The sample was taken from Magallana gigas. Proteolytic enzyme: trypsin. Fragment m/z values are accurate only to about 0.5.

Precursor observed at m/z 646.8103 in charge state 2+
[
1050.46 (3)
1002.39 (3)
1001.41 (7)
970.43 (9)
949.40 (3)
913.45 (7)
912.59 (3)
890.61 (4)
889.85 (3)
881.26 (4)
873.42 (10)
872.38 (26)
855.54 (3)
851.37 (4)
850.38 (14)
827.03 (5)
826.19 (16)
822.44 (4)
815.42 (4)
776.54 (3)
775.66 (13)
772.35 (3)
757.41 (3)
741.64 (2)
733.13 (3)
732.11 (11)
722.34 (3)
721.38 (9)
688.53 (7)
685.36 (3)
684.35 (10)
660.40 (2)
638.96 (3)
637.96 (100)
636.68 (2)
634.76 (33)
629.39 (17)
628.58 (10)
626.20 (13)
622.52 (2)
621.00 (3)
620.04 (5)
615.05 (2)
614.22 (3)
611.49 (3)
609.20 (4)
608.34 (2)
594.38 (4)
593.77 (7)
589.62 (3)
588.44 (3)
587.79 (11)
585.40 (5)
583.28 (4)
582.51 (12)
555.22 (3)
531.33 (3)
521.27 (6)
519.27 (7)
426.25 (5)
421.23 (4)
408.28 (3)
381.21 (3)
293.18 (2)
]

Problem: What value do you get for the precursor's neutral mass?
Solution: Computed: 1291.606 Da. Method: (m/z − 1.00728) × 2.

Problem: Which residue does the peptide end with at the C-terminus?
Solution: Lysine [K].

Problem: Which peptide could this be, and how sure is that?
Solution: QNTVEAMSLDGK
Conf.: confident

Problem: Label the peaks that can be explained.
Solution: 426.25 -> b4-NH3 | 519.27 -> y5 | 555.22 -> b5-NH3 | 626.20 -> b6-NH3 | 637.96 -> precursor-H2O^2 | 721.38 -> y7 | 722.34 -> y7 M+1 | 850.38 -> y8 | 851.37 -> y8 M+1 | 949.40 -> y9 | 1050.46 -> y10

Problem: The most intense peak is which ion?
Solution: The peak at m/z 637.96 is the ion precursor-H2O^2, which here means the whole peptide after loss of water.

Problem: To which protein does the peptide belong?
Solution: EGF-like domain-containing protein (A0A8W8IU15), residues 857 to 868 (other genes whose proteins hold it: 2).

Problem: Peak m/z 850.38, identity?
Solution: The ion at m/z 850.38 is y8, corresponding to the last 8 residues (EAMSLDGK), charge 1+.